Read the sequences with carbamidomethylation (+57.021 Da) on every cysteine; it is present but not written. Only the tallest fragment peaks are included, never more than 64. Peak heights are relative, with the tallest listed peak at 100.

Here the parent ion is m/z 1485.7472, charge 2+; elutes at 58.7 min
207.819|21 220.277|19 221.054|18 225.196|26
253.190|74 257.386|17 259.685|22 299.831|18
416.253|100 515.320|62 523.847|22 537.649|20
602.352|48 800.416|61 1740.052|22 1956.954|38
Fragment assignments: b2 253.190 | b3 416.253 | b4 515.320 | b5 602.352 | b7-18 800.416 | a2 225.196
Candidates, best first:
1) [Delta:H(2)C(2)]-ILYVSSEVVPYLAENEVSLMSYDVPK | toss-up

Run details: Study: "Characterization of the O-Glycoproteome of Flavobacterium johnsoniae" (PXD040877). Sample from Flavobacterium johnsoniae UW101. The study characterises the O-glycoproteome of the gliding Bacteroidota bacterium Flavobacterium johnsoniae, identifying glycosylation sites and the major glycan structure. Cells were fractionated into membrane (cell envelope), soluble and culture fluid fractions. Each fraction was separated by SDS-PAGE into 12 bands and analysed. Recorded for this sample: strain: UW101; material: soluble fraction; extract: SDS-PAGE gel bands, trypsin digest. Proteins were subjected to digestion with trypsin. For these measurements the instrument was Orbitrap Fusion Lumos.